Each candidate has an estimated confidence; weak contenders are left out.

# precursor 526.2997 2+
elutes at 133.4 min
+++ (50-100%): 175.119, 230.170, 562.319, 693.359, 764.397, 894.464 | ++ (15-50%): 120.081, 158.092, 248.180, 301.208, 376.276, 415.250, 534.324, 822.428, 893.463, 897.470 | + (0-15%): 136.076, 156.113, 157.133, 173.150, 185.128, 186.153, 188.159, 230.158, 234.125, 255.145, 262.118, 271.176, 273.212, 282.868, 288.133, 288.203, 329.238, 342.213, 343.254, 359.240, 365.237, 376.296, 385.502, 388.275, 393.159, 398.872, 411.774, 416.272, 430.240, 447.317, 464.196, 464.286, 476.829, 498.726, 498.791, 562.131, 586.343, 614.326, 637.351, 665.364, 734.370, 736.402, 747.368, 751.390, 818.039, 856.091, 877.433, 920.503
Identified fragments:
y1: 175.119
y2: 288.203
y3: 359.240
y5: 637.351
y6: 751.390
b1: 301.208
b2: 415.250
b3: 562.319
b4: 693.359
b5: 764.397
y1-NH3: 158.092
y2-NH3: 271.176
y3-NH3: 342.213
y6-NH3: 734.370
b5-NH3: 747.368
a1: 273.212
a3: 534.324
a4: 665.364
a5: 736.402
internal AI-CO: 157.133
internal AI: 185.128
internal NF-CO: 234.125
internal NF: 262.118
internal NFM: 393.159
internal NFMA: 464.196
imm F: 120.081
intact tag: 230.170
Potential peptides:
1) (tmt)-ANFMAIR [very strong]
Formula: C44[13C]4H79N12[15N]O11S
Calculated mass: 1050.5847 Da
Mass error: +0.1 ppm
Backbone bonds with an ion: 6 of 6
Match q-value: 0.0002
Protein match: Golgi SNAP receptor complex member 1 (GOSR1, O95249)
Measured neutral mass: 1050.585 Da

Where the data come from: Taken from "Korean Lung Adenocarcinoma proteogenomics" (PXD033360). The material is from Homo sapiens. Experimental condition: material: lung tissue; clinical group: never-smoker lung adenocarcinoma without EGFR or ALK alteration; extract: tryptic peptides, high-pH reversed-phase fraction, global proteome; fraction: 16. The proteins underwent trypsin digestion. Acquired on Q Exactive with HCD.